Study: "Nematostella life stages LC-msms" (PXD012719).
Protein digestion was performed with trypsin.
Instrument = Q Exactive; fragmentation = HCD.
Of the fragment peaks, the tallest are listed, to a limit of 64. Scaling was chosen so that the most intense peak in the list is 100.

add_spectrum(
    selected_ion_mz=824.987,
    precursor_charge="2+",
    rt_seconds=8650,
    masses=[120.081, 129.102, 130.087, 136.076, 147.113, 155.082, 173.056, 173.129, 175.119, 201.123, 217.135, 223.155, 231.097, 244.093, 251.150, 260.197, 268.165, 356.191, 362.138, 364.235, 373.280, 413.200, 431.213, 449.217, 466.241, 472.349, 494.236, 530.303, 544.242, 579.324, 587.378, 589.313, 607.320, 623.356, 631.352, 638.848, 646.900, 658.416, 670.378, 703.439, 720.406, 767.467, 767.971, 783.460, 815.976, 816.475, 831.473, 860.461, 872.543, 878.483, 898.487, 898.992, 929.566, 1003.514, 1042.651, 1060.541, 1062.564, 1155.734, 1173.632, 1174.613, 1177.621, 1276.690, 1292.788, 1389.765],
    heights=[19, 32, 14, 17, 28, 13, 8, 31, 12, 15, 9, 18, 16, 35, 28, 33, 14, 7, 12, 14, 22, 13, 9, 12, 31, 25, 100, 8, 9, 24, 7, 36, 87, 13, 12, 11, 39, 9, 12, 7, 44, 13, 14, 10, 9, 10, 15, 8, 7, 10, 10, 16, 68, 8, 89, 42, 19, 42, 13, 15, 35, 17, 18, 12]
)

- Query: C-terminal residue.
  The residue is lysine (K).

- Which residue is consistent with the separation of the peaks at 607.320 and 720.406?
  gap=113.086; residue=leucine or isoleucine (L/I); residue mass=113.084

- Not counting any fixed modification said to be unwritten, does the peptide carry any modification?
  Negative.

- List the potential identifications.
  DGALHIIGTLADVLLK
Estimated confidence: very strong, 99%

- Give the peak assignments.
  129.102 is y1-H2O | 130.087 is y1-NH3 | 147.113 is y1 | 173.056 is b2 | 223.155 is int(LH-CO) | 244.093 is b3 | 251.150 is int(LH) | 260.197 is y2 | 364.235 is int(LHI) | 373.280 is y3 | 466.241 is a5 | 472.349 is y4 | 494.236 is b5 | 579.324 is a6 | 587.378 is y5 | 589.313 is b12++ | 607.320 is b6 | 638.848 is b13++ | 646.900 is y12++ | 658.416 is y6 | 703.439 is y13++ | 720.406 is b7 | 767.467 is y15++ | 767.971 is y15++ M+1 | 815.976 is precursor-H2O++ | 816.475 is precursor-NH3++ | 860.461 is b9-H2O | 872.543 is y8 | 929.566 is y9 | 1042.651 is y10 | 1155.734 is y11 | 1177.621 is b12 | 1276.690 is b13 | 1292.788 is y12 | 1389.765 is b14
Apparently also in the isolation window: SITEMLPGILNQLGGDSLTNLQR/3 at m/z 824.10, with 175.119 is y1 | 201.123 is b2 | 431.213 is b4 | 530.303 is y4 | 631.352 is y5 | 831.473 is y7 | 1003.514 is y9 | 1060.541 is y10